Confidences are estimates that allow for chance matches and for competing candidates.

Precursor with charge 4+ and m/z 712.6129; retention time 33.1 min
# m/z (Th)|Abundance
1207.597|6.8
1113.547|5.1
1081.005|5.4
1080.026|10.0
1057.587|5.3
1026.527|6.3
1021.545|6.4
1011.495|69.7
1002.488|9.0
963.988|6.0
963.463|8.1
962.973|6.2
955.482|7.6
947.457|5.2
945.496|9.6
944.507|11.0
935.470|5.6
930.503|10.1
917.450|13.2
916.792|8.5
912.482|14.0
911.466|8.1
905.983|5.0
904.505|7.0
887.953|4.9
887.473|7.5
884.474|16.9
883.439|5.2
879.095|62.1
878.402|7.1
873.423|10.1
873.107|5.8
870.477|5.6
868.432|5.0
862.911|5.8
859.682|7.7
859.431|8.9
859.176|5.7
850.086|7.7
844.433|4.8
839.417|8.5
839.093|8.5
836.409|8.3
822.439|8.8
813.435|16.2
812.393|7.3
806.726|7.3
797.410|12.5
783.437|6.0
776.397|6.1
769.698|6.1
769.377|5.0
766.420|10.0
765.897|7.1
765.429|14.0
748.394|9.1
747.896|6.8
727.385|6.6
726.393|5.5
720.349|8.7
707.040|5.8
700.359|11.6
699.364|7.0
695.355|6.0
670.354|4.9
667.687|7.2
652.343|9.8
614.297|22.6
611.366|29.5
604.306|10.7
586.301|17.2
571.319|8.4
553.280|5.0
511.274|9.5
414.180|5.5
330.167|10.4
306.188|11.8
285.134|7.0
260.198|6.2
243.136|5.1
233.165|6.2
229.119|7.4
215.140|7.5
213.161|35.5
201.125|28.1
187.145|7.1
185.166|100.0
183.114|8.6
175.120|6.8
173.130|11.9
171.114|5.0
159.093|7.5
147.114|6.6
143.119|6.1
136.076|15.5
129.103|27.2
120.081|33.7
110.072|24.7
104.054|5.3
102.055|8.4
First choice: VISLEFHPTVMAWEGEHAIEHMRK 99%
PTMs: none
Molecular formula: C128H195N35O35S2
Calculated monoisotopic mass: 2846.3996 Da
Precursor error: +8.0 ppm
Intensity explained: 54%
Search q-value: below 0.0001
Protein: cytochrome-c3 hydrogenase (hysB, Q72AS4)
Residues: 74-97
Measured neutral mass: 2846.422 Da
Order not shown by the fragments: T9-V10, M11-E14, G15-E16, H21-R23
Ion assignments:
147.114  y1
571.319  y4
700.359  y5
813.435  y6
884.474  y7
1021.545  y8
511.274  y8^2+
1207.597  y10
604.306  y10^2+
862.911  y14^2+
962.973  y16^2+
1011.495  y17^2+
1080.026  y18^2+
720.349  y18^3+
769.377  y19^3+
812.393  y20^3+
850.086  y21^3+
879.095  y22^3+
916.792  y23^3+
213.161  b2
129.103  y1-H2O
1002.488  y17-H2O^2+
185.166  a2
173.130  IS-CO internal
183.114  IS-H2O internal
201.125  IS internal
215.140  LE-CO internal
243.136  LE internal
285.134  FH internal
330.167  SLE internal
414.180  EFH internal
102.055  imm E
104.054  imm M
110.072  imm H
120.081  imm F
159.093  imm W

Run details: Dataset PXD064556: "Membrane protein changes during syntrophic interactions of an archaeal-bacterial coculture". Species in the dataset: Nitratidesulfovibrio vulgaris str. Hildenborough and Methanococcus maripaludis S2. Sample details: material: whole cells; medium: CCMA medium, anaerobic, 37 °C; time: stationary phase. Proteolysis: trypsin. For these measurements the instrument was Orbitrap Exploris 480 and fragmentation was done by HCD.